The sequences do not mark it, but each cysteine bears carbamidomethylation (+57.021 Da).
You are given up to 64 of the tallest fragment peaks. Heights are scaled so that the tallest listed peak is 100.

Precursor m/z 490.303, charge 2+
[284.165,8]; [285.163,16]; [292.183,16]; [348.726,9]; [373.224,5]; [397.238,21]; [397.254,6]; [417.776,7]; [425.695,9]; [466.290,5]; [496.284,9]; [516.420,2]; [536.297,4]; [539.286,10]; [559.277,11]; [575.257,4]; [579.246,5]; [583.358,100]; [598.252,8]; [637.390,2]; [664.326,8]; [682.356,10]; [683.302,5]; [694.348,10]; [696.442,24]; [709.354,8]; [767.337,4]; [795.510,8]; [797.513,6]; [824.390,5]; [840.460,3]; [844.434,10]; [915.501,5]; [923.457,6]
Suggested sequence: SPVIPLPTR (99%)
PTMs: none; Chemical formula: C45H78N12O12; Intensity explained: 46%; Cleavages seen: 4 of 8; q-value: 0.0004; Taxon: Chlamydomonas reinhardtii; Measured neutral mass: 978.591 Da
Fragment annotation: b3 (284.17), y5++ (292.18), y6++ (348.73), y3 (373.22), y5 (583.36), y6 (696.44), y7 (795.51)

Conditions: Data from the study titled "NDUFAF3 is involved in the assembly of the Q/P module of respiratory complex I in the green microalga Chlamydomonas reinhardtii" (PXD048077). Species sampled: Chlamydomonas reinhardtii. Sample details: material: purified mitochondria; extract: immunoprecipitation eluate. Proteins were cut into peptides with trypsin. Acquisition was done on Q Exactive.